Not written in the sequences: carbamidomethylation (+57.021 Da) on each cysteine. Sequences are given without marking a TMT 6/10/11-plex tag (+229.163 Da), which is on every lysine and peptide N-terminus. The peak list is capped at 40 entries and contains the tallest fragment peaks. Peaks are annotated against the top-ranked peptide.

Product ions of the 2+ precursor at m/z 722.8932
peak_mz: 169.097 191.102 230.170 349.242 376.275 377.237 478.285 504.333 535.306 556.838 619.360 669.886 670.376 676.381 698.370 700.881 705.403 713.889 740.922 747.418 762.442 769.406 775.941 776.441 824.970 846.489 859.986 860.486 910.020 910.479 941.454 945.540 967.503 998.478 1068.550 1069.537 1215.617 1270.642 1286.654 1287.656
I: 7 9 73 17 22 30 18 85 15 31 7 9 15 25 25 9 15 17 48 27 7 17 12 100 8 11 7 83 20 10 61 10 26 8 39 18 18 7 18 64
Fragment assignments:
ion	m/z
y3	504.333
whole tag	230.170
b7	941.454
y9	1068.550
b1	377.237
y6	747.418
y8	967.503
b4	698.370
y5	676.381
y1	376.275
b2	478.285
prec-H2O^2	713.889
a1	349.242
b5	769.406
b3	535.306
a4	670.376
y7	910.479
b8	998.478
y4	619.360
First choice: FTGYAGDGAK
Reliability: 0.99
Calculated mass: 1443.7764 Da
Intensity explained: 51%
Backbone bonds with an ion: 9 of 9
From protein: Endoplasmic oxidoreductin-1 (CTHT_0058530, G0SCV7)
Position in protein: 200-209
Species: Chaetomium thermophilum
Neutral mass: 1443.772 Da

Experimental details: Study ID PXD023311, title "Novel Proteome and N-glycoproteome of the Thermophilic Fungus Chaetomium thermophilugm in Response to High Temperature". Species sampled: Thermochaetoides thermophila. Conditions of this sample: strain: CGMCC 3.17990; material: mycelium; medium: CCM medium; time: 3 days growth; temperature: 30, 50 and 55 °C mixed in one TMT set; fraction: 6. Digestion was done with trypsin. Fragment spectra were generated by HCD and measured on Q Exactive Plus.